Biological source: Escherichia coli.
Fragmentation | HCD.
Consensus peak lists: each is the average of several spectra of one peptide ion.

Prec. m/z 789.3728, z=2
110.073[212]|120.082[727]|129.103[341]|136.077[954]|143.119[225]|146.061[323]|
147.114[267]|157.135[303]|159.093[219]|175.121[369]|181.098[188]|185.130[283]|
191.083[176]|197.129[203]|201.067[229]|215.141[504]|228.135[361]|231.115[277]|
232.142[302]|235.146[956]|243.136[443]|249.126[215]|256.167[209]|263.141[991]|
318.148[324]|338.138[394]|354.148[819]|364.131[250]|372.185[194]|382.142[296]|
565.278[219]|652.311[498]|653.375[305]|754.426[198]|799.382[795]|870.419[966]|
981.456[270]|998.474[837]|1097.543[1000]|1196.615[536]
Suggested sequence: W(+31.99)YVVQAFSGFEGR
How sure: secure
Competing matches: none found
PTMs: dioxidation on W1; Theoretical neutral mass: 1576.7310 Da; Explained intensity: 69%; Bonds covered: 9 of 12; From protein: Transcription termination/antitermination protein NusG (nusG, P0AFG0); Residues: 9-21
Fragment matches: 175.121 y1; 232.142 y2; 565.278 y5; 652.311 y6; 799.382 y7; 870.419 y8; 998.474 y9; 1097.543 y10; 1196.615 y11; 382.142 b2; 318.148 y6-NH3++; 981.456 y9-NH3; 364.131 b2-H2O; 191.083 a1; 354.148 a2; 228.135 internal-VQ; 235.146 internal-YV-CO; 263.141 internal-YV; 120.082 F immonium; 136.077 Y immonium; 159.093 W immonium